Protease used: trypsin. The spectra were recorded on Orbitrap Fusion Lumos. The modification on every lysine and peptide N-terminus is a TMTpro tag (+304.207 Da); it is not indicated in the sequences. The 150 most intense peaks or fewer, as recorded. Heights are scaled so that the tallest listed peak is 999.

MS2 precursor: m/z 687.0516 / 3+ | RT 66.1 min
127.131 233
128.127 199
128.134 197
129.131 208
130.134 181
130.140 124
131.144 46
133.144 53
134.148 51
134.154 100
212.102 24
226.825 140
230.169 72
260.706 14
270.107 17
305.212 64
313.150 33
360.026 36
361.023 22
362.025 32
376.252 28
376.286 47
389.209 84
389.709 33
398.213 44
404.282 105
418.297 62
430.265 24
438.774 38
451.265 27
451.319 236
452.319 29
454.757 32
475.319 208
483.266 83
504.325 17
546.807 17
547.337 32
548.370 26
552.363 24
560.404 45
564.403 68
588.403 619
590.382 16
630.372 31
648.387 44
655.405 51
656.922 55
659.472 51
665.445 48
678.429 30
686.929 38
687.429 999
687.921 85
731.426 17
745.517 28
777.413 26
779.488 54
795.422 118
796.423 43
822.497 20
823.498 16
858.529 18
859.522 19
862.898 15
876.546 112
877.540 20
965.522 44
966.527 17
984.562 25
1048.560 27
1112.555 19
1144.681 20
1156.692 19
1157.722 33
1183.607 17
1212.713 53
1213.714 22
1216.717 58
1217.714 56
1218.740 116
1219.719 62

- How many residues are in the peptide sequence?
  13 residues in total.

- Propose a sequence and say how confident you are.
  IETM[Oxidation]LGM[Oxidation]APNTLK, near certain

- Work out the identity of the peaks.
  451.319 y1, 564.403 y2, 665.445 y3, 779.488 y4, 876.546 y5, 438.774 y5++, 418.297 b1, 547.337 b2, 648.387 b3, 795.422 b4, 965.522 b6, 1112.555 b7, 1183.607 b8, 858.529 y5-H2O, 859.522 y5-NH3, 430.265 y5-NH3++, 630.372 b3-H2O, 731.426 b4-CH4SO, 777.413 b4-H2O, 1048.560 b7-CH4SO, 313.150 internal PNT, 305.212 intact tag, 127.131 reporter ion, 128.127 reporter ion, 128.134 reporter ion, 129.131 reporter ion, 130.134 reporter ion, 130.140 reporter ion, 131.144 reporter ion, 133.144 reporter ion, 134.148 reporter ion, 134.154 reporter ion, 452.319 y1 isotope, 796.423 b4 isotope, 966.527 b6 isotope

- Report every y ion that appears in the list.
  y1, y2, y3, y4 and y5.

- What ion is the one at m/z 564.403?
  The ion at m/z 564.403 is y2, corresponding to the last 2 residues (LK), charge 1+.